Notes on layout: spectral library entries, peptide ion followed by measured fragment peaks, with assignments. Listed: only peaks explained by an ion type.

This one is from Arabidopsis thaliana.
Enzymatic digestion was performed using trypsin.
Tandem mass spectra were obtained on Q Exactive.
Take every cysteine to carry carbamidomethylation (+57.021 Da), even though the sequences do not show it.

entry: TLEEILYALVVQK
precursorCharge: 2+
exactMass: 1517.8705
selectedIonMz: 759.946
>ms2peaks
- 374.25:46 (y3)
- 657.43:43 (y6)
- 820.50:100 (y7)
- 933.58:63 (y8)
- 1046.65:30 (y9)
- 1175.70:57 (y10)
- 1304.74:37 (y11)
Chance of being right: 0.99

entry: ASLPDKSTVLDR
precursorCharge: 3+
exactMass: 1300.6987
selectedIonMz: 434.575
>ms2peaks
- 403.22:26 (y3)
- 409.74:17 (y7^2)
- 502.30:14 (y4)
- 506.77:19 (y9-H2O^2)
- 515.78:100 (y9^2)
- 572.32:11 (y10^2)
- 603.35:25 (y5)
- 690.38:76 (y6)
- 818.47:31 (y7)
- 933.51:36 (y8)
Chance of being right: 0.99